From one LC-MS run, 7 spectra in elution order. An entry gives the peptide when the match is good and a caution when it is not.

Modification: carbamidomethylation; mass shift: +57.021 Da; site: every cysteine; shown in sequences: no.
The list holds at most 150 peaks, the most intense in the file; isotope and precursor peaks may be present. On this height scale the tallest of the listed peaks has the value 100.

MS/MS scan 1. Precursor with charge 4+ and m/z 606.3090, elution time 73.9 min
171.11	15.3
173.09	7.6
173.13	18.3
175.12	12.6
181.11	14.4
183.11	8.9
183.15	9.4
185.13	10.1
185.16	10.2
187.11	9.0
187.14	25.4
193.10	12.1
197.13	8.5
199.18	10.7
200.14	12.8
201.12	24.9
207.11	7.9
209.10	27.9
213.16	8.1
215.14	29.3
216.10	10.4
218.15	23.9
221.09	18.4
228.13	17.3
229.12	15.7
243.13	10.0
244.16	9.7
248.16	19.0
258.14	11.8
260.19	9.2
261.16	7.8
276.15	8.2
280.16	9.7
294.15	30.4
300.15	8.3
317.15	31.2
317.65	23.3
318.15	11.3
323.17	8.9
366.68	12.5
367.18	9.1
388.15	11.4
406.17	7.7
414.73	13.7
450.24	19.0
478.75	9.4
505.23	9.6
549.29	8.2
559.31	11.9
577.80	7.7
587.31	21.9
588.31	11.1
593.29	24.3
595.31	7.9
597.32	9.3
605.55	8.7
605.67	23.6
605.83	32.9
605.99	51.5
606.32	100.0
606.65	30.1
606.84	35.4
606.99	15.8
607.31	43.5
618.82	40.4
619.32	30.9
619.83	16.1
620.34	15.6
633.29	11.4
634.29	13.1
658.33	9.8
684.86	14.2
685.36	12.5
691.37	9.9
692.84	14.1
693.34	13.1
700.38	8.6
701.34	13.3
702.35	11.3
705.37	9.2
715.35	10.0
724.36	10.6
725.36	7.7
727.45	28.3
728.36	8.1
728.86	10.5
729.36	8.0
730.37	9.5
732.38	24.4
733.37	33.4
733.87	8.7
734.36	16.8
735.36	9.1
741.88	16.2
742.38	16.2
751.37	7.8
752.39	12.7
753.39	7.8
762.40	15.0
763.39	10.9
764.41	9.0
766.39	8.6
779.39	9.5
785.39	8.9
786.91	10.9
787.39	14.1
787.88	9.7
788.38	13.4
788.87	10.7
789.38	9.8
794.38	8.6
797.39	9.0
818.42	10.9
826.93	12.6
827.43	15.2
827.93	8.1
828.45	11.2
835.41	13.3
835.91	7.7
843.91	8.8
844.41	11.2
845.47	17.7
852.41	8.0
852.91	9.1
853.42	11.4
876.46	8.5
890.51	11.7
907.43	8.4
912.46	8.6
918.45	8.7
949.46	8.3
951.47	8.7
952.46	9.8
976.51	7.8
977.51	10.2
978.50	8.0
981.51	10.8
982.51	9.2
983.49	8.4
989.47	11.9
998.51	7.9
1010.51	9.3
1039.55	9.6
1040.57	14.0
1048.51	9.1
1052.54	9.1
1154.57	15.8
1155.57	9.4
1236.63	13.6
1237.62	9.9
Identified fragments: 248.16 = y2 +TK, 981.51 = y8, 1052.54 = y9 +A, 1236.63 = y11 +PS, 618.82 = y11(2+), 733.37 = y14(2+) +GGD, 797.39 = y15(2+) +Q, 209.10 = b2 +HA, 450.24 = b5 +AIG, 587.31 = b6 +H, 294.15 = b6(2+), 700.38 = b7 +L, 828.45 = b8 +Q, 414.73 = b8(2+), 478.75 = b9(2+) +Q, 593.29 = b12(2+) +GGD, 794.38 = b16(2+), 724.36 = y14-H2O(2+), 788.38 = y15-H2O(2+), 852.41 = y16-H2O(2+), 852.91 = y16-NH3(2+), 633.29 = b13-NH3(2+), 785.39 = b16-H2O(2+), 181.11 = a2, 559.31 = a6, 588.31 = b6 M+1, 619.32 = y11(2+) M+1, 733.87 = y14(2+) M+1, 982.51 = y8 M+1, 1237.62 = y11 M+1
Interpretation: HAAIGHLQQGGDPSAFDRIMATK picked at isotope +1 (99%)
Calculated monoisotopic mass: 2420.2019 Da | Observed mass: 2421.207 Da (M+1 peak) | Residues the ladder does not order: H1-A2, A3-G5, G10-D12, P13-S14, D17-A21, T22-K23

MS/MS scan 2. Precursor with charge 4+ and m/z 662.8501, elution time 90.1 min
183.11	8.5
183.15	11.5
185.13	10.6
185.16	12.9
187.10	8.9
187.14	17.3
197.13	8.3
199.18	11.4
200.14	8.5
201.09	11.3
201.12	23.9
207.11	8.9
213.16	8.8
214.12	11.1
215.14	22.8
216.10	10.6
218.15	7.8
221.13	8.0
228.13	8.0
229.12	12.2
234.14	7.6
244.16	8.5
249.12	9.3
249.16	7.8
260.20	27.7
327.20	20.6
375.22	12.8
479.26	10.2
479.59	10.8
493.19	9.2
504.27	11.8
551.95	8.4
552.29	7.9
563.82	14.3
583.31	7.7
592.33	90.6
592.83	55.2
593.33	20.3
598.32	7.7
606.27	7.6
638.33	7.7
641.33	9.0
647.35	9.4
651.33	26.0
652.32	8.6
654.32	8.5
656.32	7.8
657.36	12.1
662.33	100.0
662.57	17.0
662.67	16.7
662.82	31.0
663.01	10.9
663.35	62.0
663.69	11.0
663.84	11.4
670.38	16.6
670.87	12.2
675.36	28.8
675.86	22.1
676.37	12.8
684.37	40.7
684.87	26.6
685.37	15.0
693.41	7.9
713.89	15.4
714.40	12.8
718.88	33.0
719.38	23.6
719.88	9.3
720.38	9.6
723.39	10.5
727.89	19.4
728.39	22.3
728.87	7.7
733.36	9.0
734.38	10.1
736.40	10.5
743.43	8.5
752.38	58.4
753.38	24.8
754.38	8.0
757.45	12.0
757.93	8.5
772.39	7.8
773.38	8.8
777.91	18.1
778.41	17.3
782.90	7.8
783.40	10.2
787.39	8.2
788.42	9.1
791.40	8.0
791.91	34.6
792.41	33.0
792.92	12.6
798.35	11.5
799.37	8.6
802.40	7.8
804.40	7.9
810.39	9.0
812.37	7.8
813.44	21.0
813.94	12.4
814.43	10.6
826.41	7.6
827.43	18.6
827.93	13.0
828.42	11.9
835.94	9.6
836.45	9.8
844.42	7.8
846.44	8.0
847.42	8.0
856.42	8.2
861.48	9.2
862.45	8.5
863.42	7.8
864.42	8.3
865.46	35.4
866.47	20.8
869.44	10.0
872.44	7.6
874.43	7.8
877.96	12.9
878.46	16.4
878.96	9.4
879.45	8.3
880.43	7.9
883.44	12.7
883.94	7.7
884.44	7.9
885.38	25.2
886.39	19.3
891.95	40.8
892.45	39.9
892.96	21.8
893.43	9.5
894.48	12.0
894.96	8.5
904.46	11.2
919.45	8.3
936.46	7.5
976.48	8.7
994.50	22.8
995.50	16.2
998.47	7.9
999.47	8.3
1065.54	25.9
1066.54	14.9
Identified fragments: 260.20 = y2 +LK, 375.22 = y3 +D, 504.27 = y4 +E, 651.33 = y5 +F, 752.38 = y6 +T, 865.46 = y7 +I, 994.50 = y8 +E, 1065.54 = y9 +A, 201.12 = b2 +SL, 563.82 = b11(2+), 592.33 = b12(2+) +G, 684.37 = b14(2+) +PS, 727.89 = b15(2+) +S, 791.91 = b16(2+) +Q, 827.43 = b17(2+) +A, 551.95 = b17(3+), 891.95 = b18(2+) +E, 183.11 = b2-H2O, 675.36 = b14-H2O(2+), 718.88 = b15-H2O(2+), 782.90 = b16-H2O(2+), 783.40 = b16-NH3(2+), 883.44 = b18-NH3(2+), 187.14 = int(IT-CO), 197.13 = int(IT-H2O), 201.09 = int(AE), 214.12 = int(AAA), 215.14 = int(IT), 216.10 = int(SQ), 221.13 = int(TF-CO), 229.12 = int(DL), 249.12 = int(TF), 493.19 = int(TFED), 552.29 = b17(3+) M+1, 592.83 = b12(2+) M+1, 593.33 = b12(2+) M+2, 675.86 = b14-H2O(2+) M+1, 676.37 = b14-H2O(2+) M+2, 684.87 = b14(2+) M+1, 685.37 = b14(2+) M+2, 719.38 = b15-H2O(2+) M+1, 728.39 = b15(2+) M+1, 753.38 = y6 M+1, 792.41 = b16(2+) M+1, 792.92 = b16(2+) M+2, 827.93 = b17(2+) M+1, 866.47 = y7 M+1, 883.94 = b18-NH3(2+) M+1, 884.44 = b18-NH3(2+) M+2, 892.45 = b18(2+) M+1, 892.96 = b18(2+) M+2, 995.50 = y8 M+1, 1066.54 = y9 M+1
Interpretation: SLLRRAAAEASGPSSQAEITFEDLK picked at isotope +1 (99%)
Calculated monoisotopic mass: 2646.3613 Da | Observed mass: 2647.371 Da (M+1 peak) | Residues the ladder does not order: S1-L2, L3-S11, P13-S14, L24-K25

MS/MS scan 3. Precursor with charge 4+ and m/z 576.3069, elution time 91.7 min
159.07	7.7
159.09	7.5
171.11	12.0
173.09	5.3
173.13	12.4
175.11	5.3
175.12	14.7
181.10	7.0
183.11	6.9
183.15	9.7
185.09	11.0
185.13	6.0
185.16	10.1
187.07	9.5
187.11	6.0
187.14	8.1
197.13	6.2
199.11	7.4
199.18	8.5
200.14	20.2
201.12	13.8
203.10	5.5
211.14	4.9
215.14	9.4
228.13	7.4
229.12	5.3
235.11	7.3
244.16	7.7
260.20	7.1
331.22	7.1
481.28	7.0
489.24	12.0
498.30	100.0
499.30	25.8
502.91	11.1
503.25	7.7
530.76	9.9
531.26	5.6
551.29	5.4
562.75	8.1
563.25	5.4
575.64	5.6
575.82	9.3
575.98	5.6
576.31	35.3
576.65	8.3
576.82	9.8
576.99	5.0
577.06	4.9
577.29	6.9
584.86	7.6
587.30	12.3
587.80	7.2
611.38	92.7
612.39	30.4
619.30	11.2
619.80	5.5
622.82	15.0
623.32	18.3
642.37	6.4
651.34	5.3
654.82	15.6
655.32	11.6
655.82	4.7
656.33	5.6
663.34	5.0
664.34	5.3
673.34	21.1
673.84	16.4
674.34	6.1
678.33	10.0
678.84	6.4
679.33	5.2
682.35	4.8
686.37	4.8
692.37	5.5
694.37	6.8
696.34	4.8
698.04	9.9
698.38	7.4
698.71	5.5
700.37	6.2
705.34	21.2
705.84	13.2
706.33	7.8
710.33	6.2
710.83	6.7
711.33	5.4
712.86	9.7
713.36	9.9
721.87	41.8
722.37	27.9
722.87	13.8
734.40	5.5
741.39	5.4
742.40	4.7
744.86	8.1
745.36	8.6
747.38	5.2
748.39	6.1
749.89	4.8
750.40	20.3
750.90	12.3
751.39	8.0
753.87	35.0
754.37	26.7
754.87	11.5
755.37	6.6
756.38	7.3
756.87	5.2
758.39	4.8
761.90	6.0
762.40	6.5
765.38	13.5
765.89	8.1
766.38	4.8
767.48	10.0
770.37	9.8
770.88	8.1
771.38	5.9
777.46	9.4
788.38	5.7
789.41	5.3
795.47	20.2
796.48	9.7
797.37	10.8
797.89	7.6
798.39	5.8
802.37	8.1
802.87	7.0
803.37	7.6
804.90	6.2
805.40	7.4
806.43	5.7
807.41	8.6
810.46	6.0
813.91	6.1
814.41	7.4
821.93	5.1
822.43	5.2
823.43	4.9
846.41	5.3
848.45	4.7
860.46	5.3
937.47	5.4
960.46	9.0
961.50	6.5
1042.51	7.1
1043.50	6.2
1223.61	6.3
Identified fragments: 175.12 = y1 +R, 331.22 = y2 +R, 623.32 = y4 +YE, 694.37 = y5 +A, 489.24 = y8(2+) +GPE, 562.75 = y9(2+) +M[Oxidation], 619.30 = y10(2+) +L, 654.82 = y11(2+) +A, 705.34 = y12(2+) +T, 753.87 = y13(2+) +P, 502.91 = y13(3+), 797.37 = y14(2+) +S, 498.30 = b4, 611.38 = b5 +L, 795.47 = b7 +PS, 805.40 = y6-H2O, 960.46 = y8-NH3, 530.76 = y9-CH4SO(2+), 587.30 = y10-CH4SO(2+), 622.82 = y11-CH4SO(2+), 673.34 = y12-CH4SO(2+), 696.34 = y12-H2O(2+), 721.87 = y13-CH4SO(2+), 744.86 = y13-H2O(2+), 745.36 = y13-NH3(2+), 765.38 = y14-CH4SO(2+), 788.38 = y14-H2O(2+), 481.28 = b4-NH3, 777.46 = b7-H2O, 499.30 = b4 M+1, 503.25 = y13(3+) M+1, 563.25 = y9(2+) M+1, 587.80 = y10-CH4SO(2+) M+1, 612.39 = b5 M+1, 619.80 = y10(2+) M+1, 655.32 = y11(2+) M+1, 655.82 = y11(2+) M+2, 673.84 = y12-CH4SO(2+) M+1, 705.84 = y12(2+) M+1, 722.37 = y13-CH4SO(2+) M+1, 722.87 = y13-CH4SO(2+) M+2, 754.37 = y13(2+) M+1, 754.87 = y13(2+) M+2, 755.37 = y13(2+) M+3, 765.89 = y14-CH4SO(2+) M+1, 796.48 = b7 M+1
Interpretation: RIIDLPSPTALM[Oxidation]GPEAYERR picked at isotope +1 (99%)
Calculated monoisotopic mass: 2300.1947 Da | Observed mass: 2301.198 Da (M+1 peak) | Residues the ladder does not order: R1-D4, G13-E15, Y17-E18

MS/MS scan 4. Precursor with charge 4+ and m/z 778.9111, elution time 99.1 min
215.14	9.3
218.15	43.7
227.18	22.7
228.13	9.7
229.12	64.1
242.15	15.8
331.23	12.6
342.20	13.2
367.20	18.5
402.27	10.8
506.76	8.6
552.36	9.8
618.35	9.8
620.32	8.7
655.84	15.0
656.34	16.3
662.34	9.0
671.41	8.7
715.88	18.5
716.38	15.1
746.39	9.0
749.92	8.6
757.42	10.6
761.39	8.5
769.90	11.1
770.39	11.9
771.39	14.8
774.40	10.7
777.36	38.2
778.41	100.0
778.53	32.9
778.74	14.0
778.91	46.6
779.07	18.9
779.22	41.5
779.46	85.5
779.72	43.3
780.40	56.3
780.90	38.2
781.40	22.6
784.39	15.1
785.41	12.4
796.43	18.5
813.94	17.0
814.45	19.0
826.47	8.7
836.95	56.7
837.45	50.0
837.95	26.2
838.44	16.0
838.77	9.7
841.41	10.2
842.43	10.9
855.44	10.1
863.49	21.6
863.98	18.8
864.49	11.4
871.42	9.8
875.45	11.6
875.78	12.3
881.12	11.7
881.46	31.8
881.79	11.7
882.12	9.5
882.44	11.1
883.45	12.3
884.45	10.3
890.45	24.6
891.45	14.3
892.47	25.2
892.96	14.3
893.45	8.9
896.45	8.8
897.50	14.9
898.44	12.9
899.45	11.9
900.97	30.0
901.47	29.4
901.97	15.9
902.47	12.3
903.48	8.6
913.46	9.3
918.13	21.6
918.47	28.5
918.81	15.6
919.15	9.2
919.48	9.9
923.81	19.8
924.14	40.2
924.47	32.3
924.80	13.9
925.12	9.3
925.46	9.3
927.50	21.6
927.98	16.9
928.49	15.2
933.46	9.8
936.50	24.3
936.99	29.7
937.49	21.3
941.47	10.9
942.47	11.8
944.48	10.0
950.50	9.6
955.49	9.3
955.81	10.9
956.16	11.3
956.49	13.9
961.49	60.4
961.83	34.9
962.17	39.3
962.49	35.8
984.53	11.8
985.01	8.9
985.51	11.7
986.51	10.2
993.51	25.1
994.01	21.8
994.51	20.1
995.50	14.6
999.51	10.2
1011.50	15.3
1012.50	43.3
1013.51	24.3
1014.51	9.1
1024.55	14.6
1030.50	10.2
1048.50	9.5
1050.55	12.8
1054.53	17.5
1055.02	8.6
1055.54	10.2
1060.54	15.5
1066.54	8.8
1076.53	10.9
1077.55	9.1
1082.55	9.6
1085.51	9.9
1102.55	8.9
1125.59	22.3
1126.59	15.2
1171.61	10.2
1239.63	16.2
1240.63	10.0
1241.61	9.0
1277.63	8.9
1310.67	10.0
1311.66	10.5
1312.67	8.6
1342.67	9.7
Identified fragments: none
Interpretation: no confident match
Observed mass: 3111.615 Da

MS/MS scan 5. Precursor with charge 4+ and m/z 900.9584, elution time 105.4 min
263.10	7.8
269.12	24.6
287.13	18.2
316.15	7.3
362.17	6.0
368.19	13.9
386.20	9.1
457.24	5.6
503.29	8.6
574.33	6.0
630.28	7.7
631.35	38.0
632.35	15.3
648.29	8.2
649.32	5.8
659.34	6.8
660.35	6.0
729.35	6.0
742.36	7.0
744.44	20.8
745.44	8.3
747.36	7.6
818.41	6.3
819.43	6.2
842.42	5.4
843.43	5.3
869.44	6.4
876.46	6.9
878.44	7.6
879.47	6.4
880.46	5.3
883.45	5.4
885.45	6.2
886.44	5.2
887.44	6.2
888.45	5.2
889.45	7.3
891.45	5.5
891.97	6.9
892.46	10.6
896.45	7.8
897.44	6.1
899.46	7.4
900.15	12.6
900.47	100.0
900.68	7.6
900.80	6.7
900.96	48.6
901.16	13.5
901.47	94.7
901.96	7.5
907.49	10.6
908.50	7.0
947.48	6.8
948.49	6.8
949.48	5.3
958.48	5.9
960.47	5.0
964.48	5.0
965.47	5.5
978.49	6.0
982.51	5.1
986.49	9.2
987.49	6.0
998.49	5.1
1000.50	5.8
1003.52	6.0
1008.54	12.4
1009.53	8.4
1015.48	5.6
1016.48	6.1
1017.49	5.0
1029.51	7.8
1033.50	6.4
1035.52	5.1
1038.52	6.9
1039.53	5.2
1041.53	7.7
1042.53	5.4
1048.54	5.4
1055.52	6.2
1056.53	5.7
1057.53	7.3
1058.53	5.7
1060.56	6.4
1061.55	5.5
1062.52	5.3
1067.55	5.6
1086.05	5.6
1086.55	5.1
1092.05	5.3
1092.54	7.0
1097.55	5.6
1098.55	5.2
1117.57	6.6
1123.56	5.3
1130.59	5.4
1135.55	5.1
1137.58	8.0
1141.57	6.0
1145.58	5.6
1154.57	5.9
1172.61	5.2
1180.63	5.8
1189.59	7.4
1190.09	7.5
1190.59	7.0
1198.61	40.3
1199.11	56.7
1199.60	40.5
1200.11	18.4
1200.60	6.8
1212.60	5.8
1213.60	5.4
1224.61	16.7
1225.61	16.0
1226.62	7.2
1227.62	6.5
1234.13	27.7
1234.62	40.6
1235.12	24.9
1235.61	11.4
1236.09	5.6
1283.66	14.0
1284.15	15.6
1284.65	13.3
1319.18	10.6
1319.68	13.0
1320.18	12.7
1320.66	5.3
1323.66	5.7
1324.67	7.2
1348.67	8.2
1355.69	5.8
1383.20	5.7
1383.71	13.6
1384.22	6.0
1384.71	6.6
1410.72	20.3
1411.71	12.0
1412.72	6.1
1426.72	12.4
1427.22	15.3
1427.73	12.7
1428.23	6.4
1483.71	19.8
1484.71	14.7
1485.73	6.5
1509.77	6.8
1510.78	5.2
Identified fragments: 503.29 = y5, 574.33 = y6 +A, 631.35 = y7 +G, 744.44 = y8 +I, 907.49 = y9 +Y, 1008.54 = y10 +T, 1137.58 = y11 +E, 1224.61 = y12 +S, 1410.72 = y14 +SV, 1509.77 = y15 +V, 978.49 = y19(2+), 1198.61 = y23(2+), 1234.13 = y24(2+) +A, 1283.66 = y25(2+) +V, 1319.18 = y26(2+) +A, 1383.20 = y28(2+) +GA, 1426.72 = y29(2+) +S, 287.13 = b3 +NAT, 386.20 = b4 +V, 648.29 = b6 +DF, 747.36 = b7 +V, 1033.50 = b11, 1141.57 = y22-NH3(2+), 1189.59 = y23-H2O(2+), 269.12 = b3-H2O, 368.19 = b4-H2O, 630.28 = b6-H2O, 729.35 = b7-H2O, 1015.48 = b11-H2O, 1016.48 = b11-NH3, 263.10 = int(DF), 316.15 = int(TVD), 362.17 = int(VDF), 632.35 = y7 M+1, 745.44 = y8 M+1, 908.50 = y9 M+1, 1017.49 = b11-NH3 M+1, 1190.09 = y23-H2O(2+) M+1, 1190.59 = y23-H2O(2+) M+2, 1199.11 = y23(2+) M+1, 1199.60 = y23(2+) M+2, 1200.11 = y23(2+) M+3, 1225.61 = y12 M+1, 1226.62 = y12 M+2, 1227.62 = y12 M+3, 1234.62 = y24(2+) M+1, 1235.12 = y24(2+) M+2, 1284.15 = y25(2+) M+1, 1284.65 = y25(2+) M+2, 1319.68 = y26(2+) M+1, 1320.18 = y26(2+) M+2, 1411.71 = y14 M+1, 1412.72 = y14 M+2, 1427.22 = y29(2+) M+1, 1427.73 = y29(2+) M+2, 1428.23 = y29(2+) M+3, 1510.78 = y15 M+1
Interpretation: NATVDFVSGAAVAPELTHATHVSVSETYIGAGATVR picked at isotope +2 (99%)
Calculated monoisotopic mass: 3597.8063 Da | Observed mass: 3599.804 Da (M+2 peak) | Residues the ladder does not order: N1-T3, D5-F6, G9-A10, P14-T17, H18-H21, S23-V24, G32-R36

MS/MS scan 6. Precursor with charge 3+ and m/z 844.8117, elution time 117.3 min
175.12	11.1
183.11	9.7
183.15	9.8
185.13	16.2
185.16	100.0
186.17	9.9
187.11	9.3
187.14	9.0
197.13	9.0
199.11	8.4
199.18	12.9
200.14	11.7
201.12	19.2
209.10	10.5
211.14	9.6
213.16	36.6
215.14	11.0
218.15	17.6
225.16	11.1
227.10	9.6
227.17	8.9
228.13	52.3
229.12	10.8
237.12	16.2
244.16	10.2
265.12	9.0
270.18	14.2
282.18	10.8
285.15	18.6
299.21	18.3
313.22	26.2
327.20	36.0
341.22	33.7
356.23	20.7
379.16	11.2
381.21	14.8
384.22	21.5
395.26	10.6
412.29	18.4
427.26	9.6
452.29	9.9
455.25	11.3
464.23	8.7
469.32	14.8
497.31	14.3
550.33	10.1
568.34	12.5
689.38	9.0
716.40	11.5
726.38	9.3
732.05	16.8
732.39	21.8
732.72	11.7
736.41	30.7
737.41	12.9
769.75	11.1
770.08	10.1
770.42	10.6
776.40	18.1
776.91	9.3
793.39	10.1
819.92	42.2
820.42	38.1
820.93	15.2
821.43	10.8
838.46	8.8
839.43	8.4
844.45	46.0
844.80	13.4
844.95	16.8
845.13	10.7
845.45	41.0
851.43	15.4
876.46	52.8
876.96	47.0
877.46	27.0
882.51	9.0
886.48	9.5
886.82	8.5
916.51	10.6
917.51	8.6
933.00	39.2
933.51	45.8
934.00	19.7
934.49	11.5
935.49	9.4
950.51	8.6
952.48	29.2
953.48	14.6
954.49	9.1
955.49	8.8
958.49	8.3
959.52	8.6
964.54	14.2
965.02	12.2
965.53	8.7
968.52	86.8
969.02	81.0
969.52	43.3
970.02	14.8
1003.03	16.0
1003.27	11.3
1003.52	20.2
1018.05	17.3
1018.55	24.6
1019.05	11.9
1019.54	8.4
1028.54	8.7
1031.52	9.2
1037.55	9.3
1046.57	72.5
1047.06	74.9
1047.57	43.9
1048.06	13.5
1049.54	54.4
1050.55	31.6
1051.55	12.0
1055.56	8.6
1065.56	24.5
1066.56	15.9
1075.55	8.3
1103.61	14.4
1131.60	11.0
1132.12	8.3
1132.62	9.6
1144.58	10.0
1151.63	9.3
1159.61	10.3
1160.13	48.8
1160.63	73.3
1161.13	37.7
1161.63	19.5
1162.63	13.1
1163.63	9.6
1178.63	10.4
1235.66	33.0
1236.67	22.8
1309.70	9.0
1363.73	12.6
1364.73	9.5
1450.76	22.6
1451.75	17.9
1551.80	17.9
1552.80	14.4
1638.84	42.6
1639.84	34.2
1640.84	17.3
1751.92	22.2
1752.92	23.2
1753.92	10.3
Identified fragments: 218.15 = y2 +AK, 381.21 = y3 +Y, 736.41 = y6 +RQA, 851.43 = y7 +D, 952.48 = y8 +T, 1065.56 = y9 +L, 1235.66 = y11 +GL, 1363.73 = y12 +Q, 1450.76 = y13 +S, 1551.80 = y14 +T, 776.40 = y14(2+), 1638.84 = y15 +S, 819.92 = y15(2+), 1751.92 = y16 +I, 876.46 = y16(2+), 933.00 = y17(2+) +I, 968.52 = y18(2+) +A, 1018.05 = y19(2+) +V, 1046.57 = y20(2+) +G, 1160.13 = y23(2+) +GGL, 213.16 = b2 +VL, 270.18 = b3 +G, 327.20 = b4 +G, 497.31 = b6 +LG, 200.14 = y2-H2O, 201.12 = y2-NH3, 959.52 = y18-H2O(2+), 1151.63 = y23-NH3(2+), 185.16 = a2, 299.21 = a4, 185.13 = int(AI), 187.14 = int(LT-CO), 197.13 = int(LT-H2O), 199.18 = int(II-CO), 215.14 = int(LT), 227.17 = int(II), 228.13 = int(LGG), 285.15 = int(GGLG), 341.22 = int(LGGL), 186.17 = a2 M+1, 737.41 = y6 M+1, 776.91 = y14(2+) M+1, 820.42 = y15(2+) M+1, 820.93 = y15(2+) M+2, 821.43 = y15(2+) M+3, 876.96 = y16(2+) M+1, 877.46 = y16(2+) M+2, 933.51 = y17(2+) M+1, 934.00 = y17(2+) M+2, 953.48 = y8 M+1, 954.49 = y8 M+2, 969.02 = y18(2+) M+1, 969.52 = y18(2+) M+2, 970.02 = y18(2+) M+3, 1018.55 = y19(2+) M+1, 1019.05 = y19(2+) M+2, 1047.06 = y20(2+) M+1, 1047.57 = y20(2+) M+2, 1048.06 = y20(2+) M+3, 1066.56 = y9 M+1, 1160.63 = y23(2+) M+1, 1161.13 = y23(2+) M+2, 1161.63 = y23(2+) M+3, 1236.67 = y11 M+1, 1364.73 = y12 M+1, 1451.75 = y13 M+1, 1552.80 = y14 M+1, 1639.84 = y15 M+1, 1640.84 = y15 M+2, 1752.92 = y16 M+1, 1753.92 = y16 M+2
Interpretation: VLGGLGVAIISTSQGLLTDRQAYAK picked at isotope +1 (99%)
Calculated monoisotopic mass: 2530.4119 Da | Observed mass: 2531.413 Da (M+1 peak) | Residues the ladder does not order: V1-L2, G15-L16, R20-A22, A24-K25

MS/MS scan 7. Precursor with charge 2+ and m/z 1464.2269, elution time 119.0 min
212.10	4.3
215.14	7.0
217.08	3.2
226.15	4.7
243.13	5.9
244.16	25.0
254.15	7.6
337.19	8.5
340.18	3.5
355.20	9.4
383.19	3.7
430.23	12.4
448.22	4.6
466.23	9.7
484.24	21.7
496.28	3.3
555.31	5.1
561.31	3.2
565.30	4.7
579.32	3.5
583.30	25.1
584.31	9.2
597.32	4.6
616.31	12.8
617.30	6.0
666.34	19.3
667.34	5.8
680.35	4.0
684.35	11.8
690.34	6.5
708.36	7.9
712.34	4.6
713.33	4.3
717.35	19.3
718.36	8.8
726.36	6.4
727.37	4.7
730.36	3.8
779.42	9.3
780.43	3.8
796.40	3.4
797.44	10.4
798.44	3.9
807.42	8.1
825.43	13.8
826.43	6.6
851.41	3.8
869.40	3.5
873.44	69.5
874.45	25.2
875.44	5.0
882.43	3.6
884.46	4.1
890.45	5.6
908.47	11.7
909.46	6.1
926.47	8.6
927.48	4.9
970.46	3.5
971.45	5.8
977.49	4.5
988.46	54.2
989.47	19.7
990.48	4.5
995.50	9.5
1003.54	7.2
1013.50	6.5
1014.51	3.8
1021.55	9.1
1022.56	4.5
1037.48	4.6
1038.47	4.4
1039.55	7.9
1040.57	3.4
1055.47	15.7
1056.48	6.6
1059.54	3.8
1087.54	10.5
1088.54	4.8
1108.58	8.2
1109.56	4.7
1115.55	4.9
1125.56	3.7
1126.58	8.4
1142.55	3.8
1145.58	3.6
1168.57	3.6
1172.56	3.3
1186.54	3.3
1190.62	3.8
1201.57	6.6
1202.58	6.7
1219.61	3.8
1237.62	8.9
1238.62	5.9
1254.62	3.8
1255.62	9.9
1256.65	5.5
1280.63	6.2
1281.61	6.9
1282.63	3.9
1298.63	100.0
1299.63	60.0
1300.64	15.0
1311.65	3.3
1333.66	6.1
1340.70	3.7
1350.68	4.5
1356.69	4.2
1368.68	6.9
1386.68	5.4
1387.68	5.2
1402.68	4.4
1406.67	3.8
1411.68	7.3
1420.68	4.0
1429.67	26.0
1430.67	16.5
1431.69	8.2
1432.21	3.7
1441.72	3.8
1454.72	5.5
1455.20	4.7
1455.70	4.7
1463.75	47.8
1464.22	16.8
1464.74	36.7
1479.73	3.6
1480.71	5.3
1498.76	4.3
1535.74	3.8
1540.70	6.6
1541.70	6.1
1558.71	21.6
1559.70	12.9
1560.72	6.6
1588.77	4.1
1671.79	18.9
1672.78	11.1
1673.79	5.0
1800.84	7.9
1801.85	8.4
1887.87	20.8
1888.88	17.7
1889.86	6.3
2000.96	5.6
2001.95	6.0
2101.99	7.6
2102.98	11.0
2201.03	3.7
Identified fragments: 244.16 = y2 +PK, 430.23 = y4 +GE, 616.31 = y5 +W, 717.35 = y6 +T, 873.44 = y8 +GV, 988.46 = y9 +D, 1087.54 = y10 +V, 1201.57 = y11 +N, 1298.63 = y12 +P, 1429.67 = y13 +M, 1558.71 = y14 +E, 1671.79 = y15 +I, 1800.84 = y16 +E, 1887.87 = y17 +S, 2000.96 = y18 +L, 2101.99 = y19 +T, 2201.03 = y20 +V, 243.13 = b2 +EL, 340.18 = b3 +P, 496.28 = b5 +VG, 597.32 = b6 +T, 726.36 = b7 +E, 825.43 = b8 +V, 926.47 = b9 +T, 1039.55 = b10 +L, 1126.58 = b11 +S, 1255.62 = b12 +E, 226.15 = y2-H2O, 355.20 = y3-H2O, 970.46 = y9-H2O, 971.45 = y9-NH3, 1280.63 = y12-H2O, 1281.61 = y12-NH3, 1540.70 = y14-H2O, 1333.66 = y25-H2O(2+), 579.32 = b6-H2O, 708.36 = b7-H2O, 807.42 = b8-H2O, 908.47 = b9-H2O, 1021.55 = b10-H2O, 1108.58 = b11-H2O, 1237.62 = b12-H2O, 1479.73 = b14-H2O, 215.14 = a2, 797.44 = a8, 1454.72 = p-H2O(2+), 1455.20 = p-NH3(2+), 212.10 = int(PN), 217.08 = int(SE), 254.15 = int(PVG), 484.24 = int(PVGTE), 583.30 = int(PVGTEV), 584.31 = int(PVGTEV) M+1, 718.36 = y6 M+1, 798.44 = a8 M+1, 826.43 = b8 M+1, 874.45 = y8 M+1, 875.44 = y8 M+2, 927.48 = b9 M+1, 989.47 = y9 M+1, 1022.56 = b10-H2O M+1, 1088.54 = y10 M+1, 1202.58 = y11 M+1, 1238.62 = b12-H2O M+1, 1299.63 = y12 M+1, 1300.64 = y12 M+2, 1430.67 = y13 M+1, 1455.70 = p-NH3(2+) M+1, 1541.70 = y14-H2O M+1, 1559.70 = y14 M+1, 1560.72 = y14 M+2, 1801.85 = y16 M+1, 1888.88 = y17 M+1, 2001.95 = y18 M+1, 2102.98 = y19 M+1
Interpretation: ELPVGTEVTLSEIEMPNVDGVTWGEPK picked at isotope +1 (99%)
Calculated monoisotopic mass: 2925.4318 Da | Observed mass: 2926.439 Da (M+1 peak) | Residues the ladder does not order: E1-L2, V4-G5, G20-V21, G24-E25, P26-K27

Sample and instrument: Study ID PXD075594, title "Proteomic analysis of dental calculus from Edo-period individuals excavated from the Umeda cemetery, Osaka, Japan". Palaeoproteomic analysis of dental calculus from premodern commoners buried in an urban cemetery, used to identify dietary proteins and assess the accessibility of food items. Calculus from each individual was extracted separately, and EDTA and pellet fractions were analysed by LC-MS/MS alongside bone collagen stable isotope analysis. Recorded for this sample: organism: Homo sapiens; material: dental calculus (archaeological). Digestion was done with trypsin. Instrument: Q Exactive Plus, HCD.